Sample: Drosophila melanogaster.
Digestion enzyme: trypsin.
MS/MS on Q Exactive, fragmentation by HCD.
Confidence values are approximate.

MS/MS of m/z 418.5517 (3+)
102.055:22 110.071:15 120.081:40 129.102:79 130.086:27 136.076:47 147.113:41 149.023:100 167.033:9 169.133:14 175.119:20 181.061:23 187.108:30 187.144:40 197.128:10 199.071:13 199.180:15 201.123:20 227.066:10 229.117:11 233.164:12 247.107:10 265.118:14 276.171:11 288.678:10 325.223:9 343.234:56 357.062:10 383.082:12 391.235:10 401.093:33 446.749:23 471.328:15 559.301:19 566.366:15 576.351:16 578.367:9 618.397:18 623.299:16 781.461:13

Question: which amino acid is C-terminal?
K, lysine.

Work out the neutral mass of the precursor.
Applying (m/z − 1.00728) × 3 yields 1252.633 Da.

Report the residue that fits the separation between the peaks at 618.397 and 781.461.
The spacing comes out at 163.064. That corresponds to tyrosine (Y), residue mass 163.063.

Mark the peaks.
| m/z | ion |
|---|---|
| 147.113 | y1 |
| 343.234 | y3 |
| 471.328 | y4 |
| 618.397 | y5 |
| 781.461 | y6 |
| 391.235 | y6^2 |
| 129.102 | y1-18 |
| 130.086 | y1-17 |
| 325.223 | y3-18 |
| 446.749 | y7-18^2 |
| 227.066 | b2-18 |
| 102.055 | a1 |
| 120.081 | F immonium |
| 136.076 | Y immonium |

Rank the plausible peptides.
1. EDVEYFKPVK [almost certain, 99%]

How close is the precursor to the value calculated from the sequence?
The error is -0.5 ppm relative to the theoretical m/z of 418.5519.

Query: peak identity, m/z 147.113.
Peak at m/z 147.113, assigned y1: the last residue (K), charge 1+.